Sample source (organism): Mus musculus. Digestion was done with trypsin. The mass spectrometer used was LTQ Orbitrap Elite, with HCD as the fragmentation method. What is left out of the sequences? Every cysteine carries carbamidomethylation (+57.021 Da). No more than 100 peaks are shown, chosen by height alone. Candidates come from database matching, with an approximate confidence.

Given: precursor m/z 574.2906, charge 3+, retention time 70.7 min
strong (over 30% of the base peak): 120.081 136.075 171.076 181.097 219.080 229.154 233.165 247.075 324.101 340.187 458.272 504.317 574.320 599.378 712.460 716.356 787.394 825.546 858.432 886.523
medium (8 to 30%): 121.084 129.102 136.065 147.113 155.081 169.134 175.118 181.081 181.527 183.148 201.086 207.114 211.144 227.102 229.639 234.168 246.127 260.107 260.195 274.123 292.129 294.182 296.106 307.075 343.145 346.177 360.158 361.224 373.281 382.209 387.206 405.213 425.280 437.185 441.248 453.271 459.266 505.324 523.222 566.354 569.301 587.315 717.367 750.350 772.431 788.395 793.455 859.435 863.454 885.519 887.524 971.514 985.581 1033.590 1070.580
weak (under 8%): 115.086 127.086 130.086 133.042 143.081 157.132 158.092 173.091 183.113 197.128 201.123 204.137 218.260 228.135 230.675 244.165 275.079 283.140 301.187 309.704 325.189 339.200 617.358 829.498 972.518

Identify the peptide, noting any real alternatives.
DMLYQVLAAEEPSVR
Estimated probability: 99%
Other candidates: n/a

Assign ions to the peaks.
136.075 Imm-Y
158.092 y1-NH3
175.118 y1
219.080 a2
229.639 y4^2+
247.075 b2
360.158 b3
405.213 internal LYQ
441.248 y4-NH3
458.272 y4
523.222 b4
569.301 y5-H2O
587.315 y5
716.356 y6
750.350 b6
787.394 y7
788.395 y7 isotope
858.432 y8
859.435 y8 isotope
971.514 y9
972.518 y9 isotope
1070.580 y10
Probable co-eluting peptide: YCLLPEILK [z=2] - y1 147.113, y2 260.195, b2 324.101, y3 373.281, b3 437.185, y5 599.378, y6 712.460, y7 825.546, y8 985.581